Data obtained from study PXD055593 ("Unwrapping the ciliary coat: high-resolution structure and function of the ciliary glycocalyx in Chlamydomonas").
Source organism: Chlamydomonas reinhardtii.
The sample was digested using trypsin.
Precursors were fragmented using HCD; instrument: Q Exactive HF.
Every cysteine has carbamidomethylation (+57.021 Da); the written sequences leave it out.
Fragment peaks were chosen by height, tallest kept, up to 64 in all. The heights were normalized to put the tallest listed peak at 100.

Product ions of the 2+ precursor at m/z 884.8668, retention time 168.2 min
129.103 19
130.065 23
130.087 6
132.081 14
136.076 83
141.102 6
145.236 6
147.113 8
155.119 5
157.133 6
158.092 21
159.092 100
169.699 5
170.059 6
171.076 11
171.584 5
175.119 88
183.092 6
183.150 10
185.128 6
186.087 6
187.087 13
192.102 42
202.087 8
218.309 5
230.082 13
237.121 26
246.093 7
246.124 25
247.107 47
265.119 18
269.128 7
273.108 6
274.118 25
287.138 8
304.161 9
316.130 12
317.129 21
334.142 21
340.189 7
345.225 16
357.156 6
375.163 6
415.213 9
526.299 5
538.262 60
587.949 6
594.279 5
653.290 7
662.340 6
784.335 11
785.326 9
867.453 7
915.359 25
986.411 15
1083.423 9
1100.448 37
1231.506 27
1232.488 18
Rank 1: YTSWMNAMMDSFER (confident, 99%)
Calculated monoisotopic mass: 1767.7055 Da | Stretches of unproven order: Y1-T2, S3-W4, S11-F12
Assigned peaks:
imm Y	136.076
y1-NH3	158.092
imm W	159.092
y1	175.119
NA internal	186.087
a2	237.121
MN internal	246.093
SW-CO internal	246.124
b2-H2O	247.107
b2	265.119
SW internal	274.118
y2-NH3	287.138
y2	304.161
MNA internal	317.129
b3-H2O	334.142
y4	538.262
y5	653.290
y6	784.335
y7	915.359
y8	986.411
y9-NH3	1083.423
y9	1100.448
y10	1231.506